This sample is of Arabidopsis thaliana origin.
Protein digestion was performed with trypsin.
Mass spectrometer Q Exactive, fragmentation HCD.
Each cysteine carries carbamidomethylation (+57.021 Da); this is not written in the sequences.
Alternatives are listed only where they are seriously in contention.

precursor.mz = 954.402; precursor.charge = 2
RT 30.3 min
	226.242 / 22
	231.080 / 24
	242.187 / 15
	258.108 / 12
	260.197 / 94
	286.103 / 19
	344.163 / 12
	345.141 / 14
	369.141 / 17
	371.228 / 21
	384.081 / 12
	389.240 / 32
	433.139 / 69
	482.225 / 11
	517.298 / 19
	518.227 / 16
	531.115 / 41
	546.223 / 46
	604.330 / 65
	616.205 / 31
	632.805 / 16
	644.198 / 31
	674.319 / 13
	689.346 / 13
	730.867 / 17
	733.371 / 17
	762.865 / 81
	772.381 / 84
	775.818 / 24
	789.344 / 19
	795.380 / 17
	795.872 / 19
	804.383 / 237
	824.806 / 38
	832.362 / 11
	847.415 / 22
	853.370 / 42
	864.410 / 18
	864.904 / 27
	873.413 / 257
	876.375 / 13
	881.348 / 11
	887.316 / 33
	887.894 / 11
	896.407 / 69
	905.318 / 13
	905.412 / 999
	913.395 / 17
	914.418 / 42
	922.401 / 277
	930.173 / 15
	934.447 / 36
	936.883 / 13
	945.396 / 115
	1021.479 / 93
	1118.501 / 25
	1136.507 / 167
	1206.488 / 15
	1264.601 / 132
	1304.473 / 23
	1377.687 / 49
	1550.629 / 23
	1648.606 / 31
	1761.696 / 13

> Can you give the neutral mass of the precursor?
The neutral mass is 1906.789 Da, from (m/z − 1.00728) × 2.

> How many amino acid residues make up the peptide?
16 residues.

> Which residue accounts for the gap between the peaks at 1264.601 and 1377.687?
A gap of 113.086 fits leucine or isoleucine (L/I), residue mass 113.084.

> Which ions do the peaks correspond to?
y(2) +IK (260.20), y(3) +E (389.24), y(4) +Q (517.30), y(5) +S (604.33), y(6) +E (733.37), y(7) +N (847.42), y(8) +S (934.45), y(9) +S (1021.48), y(10) +D (1136.51), y(11) +K (1264.60), y(11)²⁺ (632.81), y(12) +I (1377.69), y(12)²⁺ (689.35), y(13)²⁺ +M[Oxidation] (762.87), y(14)²⁺ +T[Phospho] (853.37), b(3) +SDT[Phospho] (384.08), b(4) +M[Oxidation] (531.12), b(5) +I (644.20), b(7) +KD (887.32), b(11) (1304.47), b(14) +SQE (1648.61), b(14)²⁺ (824.81), b(15) +I (1761.70), b(15)²⁺ (881.35), y(2)-H2O (242.19), y(3)-H2O (371.23), y(10)-H2O (1118.50), y(13)-CH4SO²⁺ (730.87), y(14)-H3PO4²⁺ (804.38), b(3)-H3PO4 (286.10), b(4)-H3PO4 (433.14), b(5)-H3PO4 (546.22), b(6)-H3PO4 (674.32), b(7)-H3PO4 (789.34), b(8)-H3PO4 (876.38), b(11)-H3PO4 (1206.49), b(14)-H3PO4 (1550.63), b(14)-H3PO4²⁺ (775.82), b(15)-H3PO4²⁺ (832.36), a(5) (616.21), prec-H3PO4²⁺ (905.41), prec-CH4SO²⁺ (922.40), prec-H2O²⁺ (945.40), internal QE (258.11), internal ESQ (345.14)

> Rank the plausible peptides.
SDT[Phospho]M[Oxidation]IKDSSNESQEIK
Match probability: 0.98
Alternative assignments: none

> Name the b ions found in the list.
b3, b4, b5, b7, b11, b14 and b15.

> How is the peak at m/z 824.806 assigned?
The peak at m/z 824.806 belongs to b(14)²⁺, i.e. the first 14 residues (SDTMIKDSSNESQE), charge 2+.

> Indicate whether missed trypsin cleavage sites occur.
The count is 1, after K6.

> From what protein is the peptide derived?
Patatin-like protein 1 (PLP1, O23179), residues 399 to 414.